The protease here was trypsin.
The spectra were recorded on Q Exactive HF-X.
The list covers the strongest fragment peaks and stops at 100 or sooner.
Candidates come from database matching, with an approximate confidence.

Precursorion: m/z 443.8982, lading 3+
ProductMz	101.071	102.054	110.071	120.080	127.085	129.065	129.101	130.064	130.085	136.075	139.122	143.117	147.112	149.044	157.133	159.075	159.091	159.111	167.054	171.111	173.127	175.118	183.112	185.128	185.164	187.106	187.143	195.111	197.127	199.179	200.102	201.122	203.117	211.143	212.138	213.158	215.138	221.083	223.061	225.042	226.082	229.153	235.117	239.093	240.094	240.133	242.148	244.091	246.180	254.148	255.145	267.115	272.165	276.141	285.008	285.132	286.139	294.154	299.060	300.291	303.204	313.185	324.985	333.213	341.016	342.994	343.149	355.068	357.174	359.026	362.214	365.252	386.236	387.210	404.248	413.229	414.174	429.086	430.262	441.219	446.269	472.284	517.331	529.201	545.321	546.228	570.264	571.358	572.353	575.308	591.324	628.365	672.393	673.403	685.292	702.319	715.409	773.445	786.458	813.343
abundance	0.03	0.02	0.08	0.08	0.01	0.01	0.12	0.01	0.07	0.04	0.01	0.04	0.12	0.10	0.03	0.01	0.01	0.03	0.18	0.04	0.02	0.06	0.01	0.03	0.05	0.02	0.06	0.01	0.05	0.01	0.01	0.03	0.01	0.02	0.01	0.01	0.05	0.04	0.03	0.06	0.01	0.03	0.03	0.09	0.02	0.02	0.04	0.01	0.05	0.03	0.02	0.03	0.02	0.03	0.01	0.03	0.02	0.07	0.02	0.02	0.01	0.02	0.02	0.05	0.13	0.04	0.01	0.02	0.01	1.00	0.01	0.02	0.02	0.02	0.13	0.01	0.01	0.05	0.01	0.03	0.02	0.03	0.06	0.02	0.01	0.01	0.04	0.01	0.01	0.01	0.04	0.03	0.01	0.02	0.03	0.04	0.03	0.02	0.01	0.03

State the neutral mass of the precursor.
1328.673 Da, found by subtracting 1.00728 from the m/z and multiplying the difference by 3.

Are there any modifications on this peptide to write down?
No modification to report.

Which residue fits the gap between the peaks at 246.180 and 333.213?
The two peaks differ by 87.033; this matches serine (S), residue mass 87.032.

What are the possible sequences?
* GVHFEDQLASVK - near certain, 99%

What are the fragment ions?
[(101.071, "Q immonium"), (102.054, "E immonium"), (110.071, "H immonium"), (120.080, "F immonium"), (129.101, "a2+"), (130.085, "y1-NH3+"), (147.112, "y1+"), (229.153, "y2-NH3+"), (246.180, "y2+"), (276.141, "b3-H2O+"), (294.154, "b3+"), (313.185, "internal QLA"), (333.213, "y3+"), (343.149, "b6++"), (357.174, "internal DQL"), (386.236, "y4-H2O+"), (404.248, "y4+"), (413.229, "a4+"), (414.174, "internal HFE"), (441.219, "b4+"), (517.331, "y5+"), (529.201, "internal HFED"), (570.264, "b5+"), (628.365, "y6-NH3+"), (685.292, "b6+"), (813.343, "b7+")]

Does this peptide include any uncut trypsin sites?
Count: 0.

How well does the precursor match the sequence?
The error is +0.2 ppm, given a calculated m/z of 443.8981.

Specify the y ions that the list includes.
y1, y2, y3, y4 and y5.